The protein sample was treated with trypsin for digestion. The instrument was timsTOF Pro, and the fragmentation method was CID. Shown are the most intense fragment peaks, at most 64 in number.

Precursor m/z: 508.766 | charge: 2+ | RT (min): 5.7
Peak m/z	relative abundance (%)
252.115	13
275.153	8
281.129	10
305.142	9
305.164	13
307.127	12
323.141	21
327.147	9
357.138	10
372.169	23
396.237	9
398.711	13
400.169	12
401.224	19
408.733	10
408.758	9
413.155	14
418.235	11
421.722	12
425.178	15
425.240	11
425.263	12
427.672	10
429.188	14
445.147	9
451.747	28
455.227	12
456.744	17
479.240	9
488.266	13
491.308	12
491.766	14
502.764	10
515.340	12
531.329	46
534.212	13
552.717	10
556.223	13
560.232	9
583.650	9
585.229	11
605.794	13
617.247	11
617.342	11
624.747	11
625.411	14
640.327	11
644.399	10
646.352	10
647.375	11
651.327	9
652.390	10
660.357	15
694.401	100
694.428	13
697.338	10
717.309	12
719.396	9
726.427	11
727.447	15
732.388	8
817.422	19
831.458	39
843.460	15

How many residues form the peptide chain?
The peptide has 8 residues.

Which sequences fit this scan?
NAHYLKDR
How sure: 99%

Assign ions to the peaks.
- y5, 694.401
- y4, 531.329
- y6, 831.458
- y7^2, 451.747
- int AHY, 372.169
- b3, 323.141
- y3-NH3, 401.224
- y3, 418.235
- b3-H2O, 305.142

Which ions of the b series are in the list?
b3.

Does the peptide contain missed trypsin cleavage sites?
1 altogether: after K6.